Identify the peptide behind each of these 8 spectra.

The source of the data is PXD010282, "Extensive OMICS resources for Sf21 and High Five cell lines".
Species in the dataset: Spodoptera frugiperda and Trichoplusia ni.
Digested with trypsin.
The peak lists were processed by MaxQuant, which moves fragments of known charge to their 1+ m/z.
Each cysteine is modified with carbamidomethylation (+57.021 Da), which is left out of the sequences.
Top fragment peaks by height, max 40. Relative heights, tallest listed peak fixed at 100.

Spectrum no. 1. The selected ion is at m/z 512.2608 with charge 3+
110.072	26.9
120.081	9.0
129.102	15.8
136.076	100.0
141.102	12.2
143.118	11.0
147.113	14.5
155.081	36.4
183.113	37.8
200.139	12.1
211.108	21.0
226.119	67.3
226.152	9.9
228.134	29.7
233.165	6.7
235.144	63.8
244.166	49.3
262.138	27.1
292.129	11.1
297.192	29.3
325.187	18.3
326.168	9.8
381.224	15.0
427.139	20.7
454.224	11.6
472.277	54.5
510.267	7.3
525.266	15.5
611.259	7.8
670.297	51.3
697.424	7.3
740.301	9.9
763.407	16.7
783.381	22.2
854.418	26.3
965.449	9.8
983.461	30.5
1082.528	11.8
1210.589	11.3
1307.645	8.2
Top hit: INPGAVEAICEHPK
Conf.: confident, 99%
Peak labels:
ion	m/z
y(1)+	147.113
y(2)+	244.166
y(3)+	381.224
y(4)+	510.267
y(5)+	670.297
y(6)+	783.381
y(7)+	854.418
y(8)+	983.461
y(9)+	1082.528
y(11)+	1210.589
y(12)+	1307.645
b(2)+	228.134
b(3)+	325.187
y(1)-H2O+	129.102
y(8)-H2O+	965.449
b(2)-NH3+	211.108
a(2)+	200.139
a(3)+	297.192
internal PG	155.081
internal PGA	226.119
internal CEH	427.139
internal PGAVEA	525.266
imm H	110.072

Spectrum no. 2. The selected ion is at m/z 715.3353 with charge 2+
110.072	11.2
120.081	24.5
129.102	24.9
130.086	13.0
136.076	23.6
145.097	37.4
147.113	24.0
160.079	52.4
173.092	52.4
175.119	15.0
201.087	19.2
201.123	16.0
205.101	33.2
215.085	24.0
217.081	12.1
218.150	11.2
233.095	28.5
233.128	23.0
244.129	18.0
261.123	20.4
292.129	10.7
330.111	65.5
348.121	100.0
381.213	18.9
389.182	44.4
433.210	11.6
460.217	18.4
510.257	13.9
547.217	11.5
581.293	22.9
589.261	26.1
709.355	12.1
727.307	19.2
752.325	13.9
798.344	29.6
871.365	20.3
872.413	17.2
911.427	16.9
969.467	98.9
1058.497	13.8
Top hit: MTDLPYQAEYAK
Conf.: confident, 99%
Peak labels:
ion	m/z
y(1)+	147.113
y(2)+	218.150
y(3)+	381.213
y(4)+	510.257
y(5)+	581.293
y(6)+	709.355
y(7)+	872.413
y(8)+	969.467
b(2)+	233.095
b(3)+	348.121
y(1)-H2O+	129.102
y(1)-NH3+	130.086
y(2)-NH3+	201.123
b(2)-H2O+	215.085
b(3)-H2O+	330.111
a(2)+	205.101
internal AE-CO	173.092
internal AE	201.087
internal TD	217.081
internal PY-CO	233.128
internal PY	261.123
internal YQ	292.129
internal PYQ	389.182
internal PYQA	460.217
internal PYQAE	589.261
internal PYQAEY	752.325
imm Y	136.076

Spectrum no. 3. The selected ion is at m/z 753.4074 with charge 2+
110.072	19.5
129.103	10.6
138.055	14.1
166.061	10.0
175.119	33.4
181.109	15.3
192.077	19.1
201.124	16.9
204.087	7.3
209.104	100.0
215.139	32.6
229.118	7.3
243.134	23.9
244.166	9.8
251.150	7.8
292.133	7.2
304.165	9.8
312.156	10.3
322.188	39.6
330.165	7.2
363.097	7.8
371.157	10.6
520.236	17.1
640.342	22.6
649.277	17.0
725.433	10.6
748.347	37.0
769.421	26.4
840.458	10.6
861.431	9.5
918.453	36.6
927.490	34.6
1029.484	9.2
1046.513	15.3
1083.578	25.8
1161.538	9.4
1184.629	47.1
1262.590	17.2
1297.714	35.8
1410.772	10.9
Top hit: AHLTGVSAPAPLTDR
Conf.: confident, 99%
Peak labels:
ion	m/z
y(1)+	175.119
y(7)+	769.421
y(8)+	840.458
y(9)+	927.490
y(11)+	1083.578
y(12)+	1184.629
y(13)+	1297.714
b(2)+	209.104
b(3)+	322.188
a(2)+	181.109
internal LT	215.139
internal HL	251.150
internal LTD-H2O	312.156
internal LTD	330.165
imm H	110.072

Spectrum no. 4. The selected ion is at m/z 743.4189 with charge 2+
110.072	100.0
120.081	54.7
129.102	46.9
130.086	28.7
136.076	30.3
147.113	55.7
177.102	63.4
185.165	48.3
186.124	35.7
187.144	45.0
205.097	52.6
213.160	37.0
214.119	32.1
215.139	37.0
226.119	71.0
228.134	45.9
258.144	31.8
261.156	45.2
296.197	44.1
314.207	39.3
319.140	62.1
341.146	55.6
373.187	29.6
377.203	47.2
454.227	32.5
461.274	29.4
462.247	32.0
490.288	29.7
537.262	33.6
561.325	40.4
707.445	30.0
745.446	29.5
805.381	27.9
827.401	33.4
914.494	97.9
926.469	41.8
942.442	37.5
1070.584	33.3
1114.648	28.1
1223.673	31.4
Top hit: GSVQLQQALALTEK
Conf.: fairly confident, 90%
Peak labels:
ion	m/z
y(1)+	147.113
y(3)+	377.203
y(4)+	490.288
y(5)+	561.325
y(7)+	745.446
y(10)+	1114.648
y(1)-H2O+	129.102
y(1)-NH3+	130.086
y(2)-H2O+	258.144
b(3)-H2O+	226.119

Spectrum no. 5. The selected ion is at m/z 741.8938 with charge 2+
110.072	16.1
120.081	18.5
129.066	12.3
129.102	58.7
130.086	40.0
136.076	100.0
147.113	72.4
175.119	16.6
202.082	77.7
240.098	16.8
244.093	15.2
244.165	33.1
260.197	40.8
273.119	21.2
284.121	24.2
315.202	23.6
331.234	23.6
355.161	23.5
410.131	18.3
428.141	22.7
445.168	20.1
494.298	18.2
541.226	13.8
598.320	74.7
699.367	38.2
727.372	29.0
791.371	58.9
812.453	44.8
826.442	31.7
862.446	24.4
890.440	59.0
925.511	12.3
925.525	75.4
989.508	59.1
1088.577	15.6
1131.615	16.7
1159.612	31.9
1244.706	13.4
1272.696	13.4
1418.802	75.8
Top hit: SNAGDIIITPADAPK
Conf.: confident, 99%
Peak labels:
ion	m/z
y(1)+	147.113
y(2)+	244.165
y(3)+	315.202
y(6)+	598.320
y(7)+	699.367
y(8)+	812.453
b(2)+	202.082
b(3)+	273.119
b(5)+	445.168
y(1)-H2O+	129.102
y(1)-NH3+	130.086
b(5)-NH3+	428.141
b(6)-NH3+	541.226
internal AGD	244.093
internal PADA	355.161

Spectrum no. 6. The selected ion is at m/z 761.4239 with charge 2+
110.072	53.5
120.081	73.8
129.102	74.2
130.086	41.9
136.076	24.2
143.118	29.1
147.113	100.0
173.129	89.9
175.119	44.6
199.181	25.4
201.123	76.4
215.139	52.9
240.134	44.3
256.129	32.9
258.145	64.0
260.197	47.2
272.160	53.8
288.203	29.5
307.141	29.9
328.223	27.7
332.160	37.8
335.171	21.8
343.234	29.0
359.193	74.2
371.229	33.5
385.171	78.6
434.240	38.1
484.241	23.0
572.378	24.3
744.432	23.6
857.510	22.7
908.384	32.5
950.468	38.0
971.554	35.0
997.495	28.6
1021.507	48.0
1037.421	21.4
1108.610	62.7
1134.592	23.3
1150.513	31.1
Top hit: TVAAAHNLGDALQLK
Conf.: confident, 99%
Peak labels:
ion	m/z
y(1)+	147.113
y(2)+	260.197
y(5)+	572.378
y(7)+	744.432
y(8)+	857.510
y(9)+	971.554
y(10)+	1108.610
b(2)+	201.123
b(3)+	272.160
b(10)+	950.468
b(11)+	1021.507
b(12)+	1134.592
y(1)-H2O+	129.102
y(1)-NH3+	130.086
y(3)-NH3+	371.229
a(2)+	173.129
imm H	110.072

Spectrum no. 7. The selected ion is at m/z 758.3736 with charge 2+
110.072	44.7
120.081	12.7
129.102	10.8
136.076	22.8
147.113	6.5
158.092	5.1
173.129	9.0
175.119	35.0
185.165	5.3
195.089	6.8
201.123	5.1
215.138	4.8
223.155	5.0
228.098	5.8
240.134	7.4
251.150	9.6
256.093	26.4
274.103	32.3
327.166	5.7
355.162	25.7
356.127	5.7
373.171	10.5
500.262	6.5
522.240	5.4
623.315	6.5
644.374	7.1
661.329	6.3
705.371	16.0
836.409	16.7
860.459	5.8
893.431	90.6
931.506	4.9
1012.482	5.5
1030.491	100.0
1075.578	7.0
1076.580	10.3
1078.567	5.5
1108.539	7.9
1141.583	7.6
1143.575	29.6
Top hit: DGTVLHGMGMTLQR
Conf.: confident, 99%
Peak labels:
ion	m/z
y(1)+	175.119
y(6)+	705.371
y(7)+	836.409
y(8)+	893.431
y(9)+	1030.491
y(10)+	1143.575
b(3)+	274.103
b(4)+	373.171
b(6)+	623.315
y(1)-NH3+	158.092
y(9)-H2O+	1012.482
b(3)-H2O+	256.093
b(4)-H2O+	355.162
internal TV-CO	173.129
internal HG	195.089
internal TV	201.123
internal TL	215.138
internal LH-CO	223.155
internal LH	251.150
imm H	110.072

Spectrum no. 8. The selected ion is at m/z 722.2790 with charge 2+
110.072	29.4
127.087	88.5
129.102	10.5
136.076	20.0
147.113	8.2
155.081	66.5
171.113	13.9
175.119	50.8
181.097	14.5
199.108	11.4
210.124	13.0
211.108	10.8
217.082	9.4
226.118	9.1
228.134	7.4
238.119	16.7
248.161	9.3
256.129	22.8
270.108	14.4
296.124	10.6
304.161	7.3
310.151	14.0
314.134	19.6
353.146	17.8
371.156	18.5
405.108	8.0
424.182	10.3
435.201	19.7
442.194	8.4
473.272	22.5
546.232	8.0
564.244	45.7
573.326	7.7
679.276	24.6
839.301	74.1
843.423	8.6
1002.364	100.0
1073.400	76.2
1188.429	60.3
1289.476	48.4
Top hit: GPTDAYCDEMER
Conf.: confident, 99%
Peak labels:
ion	m/z
y(1)+	175.119
y(2)+	304.161
y(3)+	435.201
y(4)+	564.244
y(5)+	679.276
y(6)+	839.301
y(7)+	1002.364
y(8)+	1073.400
y(9)+	1188.429
y(10)+	1289.476
b(2)+	155.081
b(3)+	256.129
b(4)+	371.156
b(5)+	442.194
y(4)-H2O+	546.232
b(3)-H2O+	238.119
b(4)-H2O+	353.146
b(5)-H2O+	424.182
a(2)+	127.087
a(3)+	228.134
internal PT-CO	171.113
internal PT-H2O	181.097
internal PT	199.108
internal TD	217.082
internal PTD-H2O	296.124
internal PTD	314.134
internal CDE	405.108
imm Y	136.076